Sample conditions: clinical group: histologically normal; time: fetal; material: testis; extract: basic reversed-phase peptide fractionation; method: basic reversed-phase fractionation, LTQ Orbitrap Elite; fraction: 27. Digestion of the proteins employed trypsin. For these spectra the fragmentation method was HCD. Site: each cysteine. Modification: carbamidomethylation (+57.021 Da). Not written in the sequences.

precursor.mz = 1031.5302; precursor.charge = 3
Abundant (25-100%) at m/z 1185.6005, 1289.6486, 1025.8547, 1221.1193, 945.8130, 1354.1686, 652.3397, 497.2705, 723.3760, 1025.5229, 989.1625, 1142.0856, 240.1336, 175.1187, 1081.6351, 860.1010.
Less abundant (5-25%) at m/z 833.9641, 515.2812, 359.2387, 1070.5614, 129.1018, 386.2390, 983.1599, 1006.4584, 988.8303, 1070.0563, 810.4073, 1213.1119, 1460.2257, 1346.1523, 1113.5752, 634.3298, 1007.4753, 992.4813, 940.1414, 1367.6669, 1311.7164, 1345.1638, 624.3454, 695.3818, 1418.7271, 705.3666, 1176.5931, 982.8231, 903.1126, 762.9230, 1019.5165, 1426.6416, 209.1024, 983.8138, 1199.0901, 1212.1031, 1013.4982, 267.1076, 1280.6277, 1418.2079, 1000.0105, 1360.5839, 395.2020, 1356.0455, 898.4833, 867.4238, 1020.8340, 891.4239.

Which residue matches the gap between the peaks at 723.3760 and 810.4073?
The interval measures 87.0313 and matches serine (S), residue mass 87.0320.

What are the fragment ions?
y1 175.1187, internal HA 209.1024, b2-H2O 240.1336, internal EH 267.1076, y3 359.2387, b3 386.2390, internal KEH 395.2020, b4-H2O 497.2705, b4 515.2812, a5 624.3454, b5-H2O 634.3298, b5 652.3397, a6 695.3818, b6-H2O 705.3666, b6 723.3760, y14++ 762.9230, b7 810.4073, y16++ 833.9641, b8 867.4238, b18++ 891.4239, y17++ 898.4833, y27+++ 903.1126, y28+++ 945.8130, y29+++ 988.8303, y29+++ M+1 989.1625, p-H2O+++ 1025.5229, p-NH3+++ 1025.8547, y21++ 1070.0563, y21++ M+1 1070.5614, y10 1081.6351, y22++ 1113.5752, y23++ 1142.0856, y24-H2O++ 1176.5931, y24++ 1185.6005, y25-H2O++ 1212.1031, y25++ 1221.1193, y26++ 1289.6486, y12 1311.7164, y27-H2O++ 1345.1638, y27++ 1354.1686, b27++ 1367.6669, y28++ 1418.2079, b14 1426.6416

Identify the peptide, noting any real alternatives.
KEKEHASGSGAQSEAAGRTEPTGPKLEALR, probability 0.98